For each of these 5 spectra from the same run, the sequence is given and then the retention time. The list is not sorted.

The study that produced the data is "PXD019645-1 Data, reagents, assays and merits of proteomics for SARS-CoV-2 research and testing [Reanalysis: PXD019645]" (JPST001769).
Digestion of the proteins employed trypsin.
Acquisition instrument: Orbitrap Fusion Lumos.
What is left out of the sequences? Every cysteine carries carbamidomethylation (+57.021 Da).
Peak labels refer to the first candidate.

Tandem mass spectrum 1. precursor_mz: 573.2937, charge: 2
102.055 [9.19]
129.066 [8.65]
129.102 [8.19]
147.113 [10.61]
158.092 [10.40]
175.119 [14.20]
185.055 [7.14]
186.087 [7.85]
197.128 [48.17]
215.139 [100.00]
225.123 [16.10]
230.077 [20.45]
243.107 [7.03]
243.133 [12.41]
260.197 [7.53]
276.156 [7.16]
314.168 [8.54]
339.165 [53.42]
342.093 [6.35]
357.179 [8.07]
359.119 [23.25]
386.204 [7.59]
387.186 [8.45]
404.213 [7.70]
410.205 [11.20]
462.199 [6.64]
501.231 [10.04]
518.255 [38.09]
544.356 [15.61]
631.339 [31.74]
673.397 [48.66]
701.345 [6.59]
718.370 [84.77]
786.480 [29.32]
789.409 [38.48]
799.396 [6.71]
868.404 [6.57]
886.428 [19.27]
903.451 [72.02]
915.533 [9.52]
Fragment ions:
a1	102.055
y1-H2O	129.102
y1	147.113
int. NA-CO	158.092
int. NA	186.087
a2	215.139
b2-H2O	225.123
int. NQ	243.107
b2	243.133
y2	276.156
b3-H2O	339.165
b3	357.179
y3-H2O	386.204
y3-NH3	387.186
y3	404.213
b4-H2O	410.205
y4-NH3	501.231
y4	518.255
y5	631.339
y6-NH3	701.345
y6	718.370
y7	789.409
y8-NH3	886.428
y8	903.451
Likeliest peptide: EINASLNQEK
Confidence: 99%
RT (min): 5.4

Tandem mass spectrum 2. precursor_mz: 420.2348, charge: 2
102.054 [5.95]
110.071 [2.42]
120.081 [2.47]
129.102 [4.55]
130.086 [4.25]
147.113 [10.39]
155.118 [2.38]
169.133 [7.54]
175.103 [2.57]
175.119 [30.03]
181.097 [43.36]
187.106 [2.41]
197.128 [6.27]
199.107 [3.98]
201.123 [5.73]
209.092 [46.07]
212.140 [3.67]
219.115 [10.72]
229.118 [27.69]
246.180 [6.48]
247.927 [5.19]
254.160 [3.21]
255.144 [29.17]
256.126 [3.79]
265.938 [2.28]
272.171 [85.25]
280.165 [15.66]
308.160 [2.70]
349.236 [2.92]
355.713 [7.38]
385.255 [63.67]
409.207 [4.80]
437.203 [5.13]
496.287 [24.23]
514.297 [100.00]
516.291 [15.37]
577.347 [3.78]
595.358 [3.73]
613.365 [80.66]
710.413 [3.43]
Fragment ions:
a1	102.054
int. PV-CO	169.133
y1	175.119
int. PV	197.128
a2	199.107
int. VE-CO	201.123
b2-H2O	209.092
int. VE	229.118
y2-H2O	254.160
y2-NH3	255.144
y2	272.171
b3-H2O	308.160
y6^2	355.713
y3	385.255
b4-H2O	437.203
y4-H2O	496.287
y4	514.297
y5-H2O	595.358
y5	613.365
y6	710.413
Likeliest peptide: EPVEIPR
Confidence: 90%
RT (min): 6.8

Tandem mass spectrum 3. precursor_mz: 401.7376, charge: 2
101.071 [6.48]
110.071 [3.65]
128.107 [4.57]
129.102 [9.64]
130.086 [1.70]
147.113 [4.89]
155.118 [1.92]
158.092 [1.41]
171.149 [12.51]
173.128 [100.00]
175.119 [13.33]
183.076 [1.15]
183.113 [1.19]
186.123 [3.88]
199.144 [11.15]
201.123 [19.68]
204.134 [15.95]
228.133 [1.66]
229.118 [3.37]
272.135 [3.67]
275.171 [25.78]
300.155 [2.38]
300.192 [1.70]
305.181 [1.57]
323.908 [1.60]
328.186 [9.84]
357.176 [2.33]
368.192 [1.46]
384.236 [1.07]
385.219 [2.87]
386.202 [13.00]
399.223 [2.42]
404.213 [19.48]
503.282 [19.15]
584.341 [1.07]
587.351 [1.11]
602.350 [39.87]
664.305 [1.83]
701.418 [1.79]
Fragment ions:
y1-H2O	129.102
y1-NH3	130.086
y1	147.113
int. VV-CO	171.149
a2	173.128
b2-H2O	183.113
y2-H2O	186.123
int. VV	199.144
b2	201.123
y2	204.134
int. VE	229.118
y3	275.171
int. VEA	300.155
b3	300.192
int. VVE	328.186
int. VEAG	357.176
y4-H2O	386.202
int. VVEA	399.223
y4	404.213
y5	503.282
y6-H2O	584.341
y6	602.350
y7	701.418
Likeliest peptide: TVVVEAGK
Confidence: 99%
RT (min): 4.4

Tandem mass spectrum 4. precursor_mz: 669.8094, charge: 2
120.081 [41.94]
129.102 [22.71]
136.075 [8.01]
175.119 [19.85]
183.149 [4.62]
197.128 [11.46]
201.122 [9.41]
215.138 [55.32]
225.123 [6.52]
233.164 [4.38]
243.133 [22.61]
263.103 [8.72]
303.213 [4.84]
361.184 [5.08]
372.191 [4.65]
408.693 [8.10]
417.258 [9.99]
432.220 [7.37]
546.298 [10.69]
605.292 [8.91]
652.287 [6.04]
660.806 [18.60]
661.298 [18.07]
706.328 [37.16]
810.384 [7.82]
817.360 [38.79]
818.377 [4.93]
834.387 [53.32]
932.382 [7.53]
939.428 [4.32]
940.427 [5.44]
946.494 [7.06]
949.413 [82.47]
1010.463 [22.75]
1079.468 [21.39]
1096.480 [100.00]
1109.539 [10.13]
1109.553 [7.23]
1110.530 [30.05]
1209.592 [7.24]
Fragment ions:
Imm-F	120.081
y1	175.119
a2	215.138
b2-H2O	225.123
b2	243.133
int. FD	263.103
y2	303.213
b3-H2O	372.191
y6-H2O^2	408.693
y3	417.258
y4	546.298
y9^2	605.292
prec-H2O^2	660.806
prec-NH3^2	661.298
y5	706.328
y6-NH3	817.360
y6	834.387
y7-NH3	932.382
y7	949.413
y8	1096.480
Likeliest peptide: ELFDQCENKR
Confidence: 99%
RT (min): 5.1

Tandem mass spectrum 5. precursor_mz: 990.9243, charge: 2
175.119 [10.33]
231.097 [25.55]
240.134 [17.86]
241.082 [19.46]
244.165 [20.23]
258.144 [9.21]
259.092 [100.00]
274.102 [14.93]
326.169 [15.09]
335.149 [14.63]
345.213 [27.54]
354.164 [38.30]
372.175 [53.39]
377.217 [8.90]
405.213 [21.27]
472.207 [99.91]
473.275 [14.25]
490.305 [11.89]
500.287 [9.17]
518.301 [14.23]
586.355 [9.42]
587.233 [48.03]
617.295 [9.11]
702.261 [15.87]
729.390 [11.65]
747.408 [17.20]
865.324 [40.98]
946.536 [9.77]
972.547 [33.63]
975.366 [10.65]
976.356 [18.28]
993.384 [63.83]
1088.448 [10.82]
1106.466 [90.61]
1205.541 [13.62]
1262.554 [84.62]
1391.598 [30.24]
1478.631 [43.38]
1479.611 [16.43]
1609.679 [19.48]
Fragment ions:
y1	175.119
a2	231.097
b2-H2O	241.082
b2	259.092
int. SEG	274.102
y2	335.149
b3-H2O	354.164
b3	372.175
int. IQY	405.213
y3	472.207
y4	587.233
y5	702.261
y6	865.324
y7-H2O	975.366
y7-NH3	976.356
y7	993.384
y8-H2O	1088.448
y8	1106.466
y9	1205.541
y10	1262.554
y11	1391.598
y12	1478.631
y13	1609.679
Likeliest peptide: EELMSEGVIQYDDHCR
Confidence: 99%
RT (min): 9.3